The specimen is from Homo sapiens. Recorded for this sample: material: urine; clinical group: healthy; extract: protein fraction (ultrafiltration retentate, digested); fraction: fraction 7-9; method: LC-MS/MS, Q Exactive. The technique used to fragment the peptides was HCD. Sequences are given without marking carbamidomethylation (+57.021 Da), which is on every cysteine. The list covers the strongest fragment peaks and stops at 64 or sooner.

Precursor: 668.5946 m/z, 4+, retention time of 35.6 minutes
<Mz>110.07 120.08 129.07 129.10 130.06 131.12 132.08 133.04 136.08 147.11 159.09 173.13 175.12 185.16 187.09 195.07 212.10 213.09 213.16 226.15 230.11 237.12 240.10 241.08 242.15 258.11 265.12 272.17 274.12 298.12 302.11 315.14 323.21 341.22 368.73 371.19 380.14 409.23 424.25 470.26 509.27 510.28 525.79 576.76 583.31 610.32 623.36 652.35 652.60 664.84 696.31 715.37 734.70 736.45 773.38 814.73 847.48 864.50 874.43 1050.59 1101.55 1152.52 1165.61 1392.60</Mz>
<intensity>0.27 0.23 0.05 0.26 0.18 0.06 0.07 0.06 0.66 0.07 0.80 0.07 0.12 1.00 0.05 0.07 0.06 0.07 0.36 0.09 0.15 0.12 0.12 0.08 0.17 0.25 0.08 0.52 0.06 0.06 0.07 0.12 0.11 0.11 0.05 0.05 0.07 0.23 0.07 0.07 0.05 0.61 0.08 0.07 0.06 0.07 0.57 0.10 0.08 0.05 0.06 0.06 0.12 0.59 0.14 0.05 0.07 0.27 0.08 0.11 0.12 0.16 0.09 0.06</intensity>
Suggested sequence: VLQEPPKGETYTYDWQLITHPR
Match confidence: 99%
Elemental formula: C123H183N31O36 | Calculated mass: 2670.3442 Da | Mass error: +1.9 ppm | Intensity explained: 80% | Source protein: Dyslexia-associated protein KIAA0319-like protein (KIAA0319L, Q8IZA0) | Location: 332-353 | Organism: Homo sapiens | Measured neutral mass: 2670.349 Da
Assignments: y1 at 175.12; y2 at 272.17; y3 at 409.23; y4 at 510.28; y5 at 623.36; y6 at 736.45; y6++ at 368.73; y7 at 864.50; y8 at 1050.59; y8++ at 525.79; y9 at 1165.61; y9++ at 583.31; y10++ at 664.84; y11++ at 715.37; y18++ at 1101.55; y18+++ at 734.70; b2 at 213.16; b3 at 341.22; b4 at 470.26; y7-NH3 at 847.48; y7-NH3++ at 424.25; b3-H2O at 323.21; a2 at 185.16; internal-PK at 226.15; internal-QE-CO at 230.11; internal-TY-CO at 237.12; internal-QE-H2O at 240.10; internal-LQ at 242.15; internal-QE at 258.11; internal-TY at 265.12; internal-DW-CO at 274.12; internal-DW at 302.11; internal-WQ at 315.14; internal-LQE at 371.19; internal-TYD at 380.14; internal-PPKGE at 509.27; internal-PPKGET at 610.32; imm. H at 110.07; imm. Y at 136.08; imm. W at 159.09